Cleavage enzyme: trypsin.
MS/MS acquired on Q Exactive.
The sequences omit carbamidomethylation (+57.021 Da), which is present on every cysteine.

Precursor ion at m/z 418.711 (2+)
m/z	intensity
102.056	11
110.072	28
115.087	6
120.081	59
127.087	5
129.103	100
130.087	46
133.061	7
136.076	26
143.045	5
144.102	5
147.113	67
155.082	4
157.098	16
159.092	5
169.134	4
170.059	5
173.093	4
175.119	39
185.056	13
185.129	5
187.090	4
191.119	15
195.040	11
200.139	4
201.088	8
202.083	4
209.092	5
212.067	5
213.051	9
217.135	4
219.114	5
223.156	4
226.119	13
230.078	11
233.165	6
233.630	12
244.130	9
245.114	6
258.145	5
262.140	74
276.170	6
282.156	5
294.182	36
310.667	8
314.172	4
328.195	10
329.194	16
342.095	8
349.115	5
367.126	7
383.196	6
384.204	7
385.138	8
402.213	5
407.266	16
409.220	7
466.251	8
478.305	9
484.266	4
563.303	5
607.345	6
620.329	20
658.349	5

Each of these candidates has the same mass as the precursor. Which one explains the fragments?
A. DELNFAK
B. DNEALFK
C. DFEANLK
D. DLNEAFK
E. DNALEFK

Select B (DNEALFK). The number of matched b and y ions is 1 for A, 6 for B, 1 for C, 2 for D and 4 for E.

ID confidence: 99%
Annotation:
147.113  y1
294.182  y2
407.266  y3
478.305  y4
607.345  y5
230.078  b2
129.103  y1-H2O
130.087  y1-NH3
276.170  y2-H2O
212.067  b2-H2O
213.051  b2-NH3
342.095  b3-NH3
202.083  a2
314.172  int. EAL
102.056  imm. E
120.081  imm. F